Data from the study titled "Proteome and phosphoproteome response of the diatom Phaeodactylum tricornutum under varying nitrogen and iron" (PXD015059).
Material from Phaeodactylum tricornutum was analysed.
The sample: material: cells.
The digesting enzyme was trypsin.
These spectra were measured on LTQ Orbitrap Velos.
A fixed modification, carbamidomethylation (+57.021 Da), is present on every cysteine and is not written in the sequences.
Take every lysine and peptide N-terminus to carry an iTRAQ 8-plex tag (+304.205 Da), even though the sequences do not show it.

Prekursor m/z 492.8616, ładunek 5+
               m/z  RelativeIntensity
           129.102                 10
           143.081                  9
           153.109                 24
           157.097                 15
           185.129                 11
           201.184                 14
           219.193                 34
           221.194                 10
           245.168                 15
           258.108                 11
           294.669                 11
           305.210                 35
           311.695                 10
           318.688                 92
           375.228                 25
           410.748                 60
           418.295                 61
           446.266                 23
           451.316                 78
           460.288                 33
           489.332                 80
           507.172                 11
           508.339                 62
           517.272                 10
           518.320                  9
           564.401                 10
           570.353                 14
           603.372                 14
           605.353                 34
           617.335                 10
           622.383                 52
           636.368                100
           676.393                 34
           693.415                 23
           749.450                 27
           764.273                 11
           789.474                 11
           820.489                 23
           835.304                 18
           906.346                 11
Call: LAM[Oxidation]LAAAGCM[Oxidation]AQELANGK
P(correct): 0.99
Modifications: oxidation on M3 and oxidation on M10 | Formula: C89[13C]14H178N28[15N]2O32S3 | Monoisotopic mass: 2459.2796 Da | Intensity explained: 58% | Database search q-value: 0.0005 | Source protein: Protein fucoxanthin chlorophyll a/c protein (Lhcx2, B7FR60) | Organism: Phaeodactylum tricornutum | Neutral mass: 2459.272 Da | Order not fixed by the main ion series: A6-L14
Explained peaks: 143.081 int(AA); 185.129 int(LA); 258.108 int(QE); 305.210 whole tag; 311.695 y3²⁺; 418.295 b1; 451.316 y1; 489.332 b2; 508.339 y2; 605.353 y3-NH3; 622.383 y3; 636.368 b3; 676.393 y4-NH3; 693.415 y4; 749.450 b4; 789.474 y5-NH3; 820.489 b5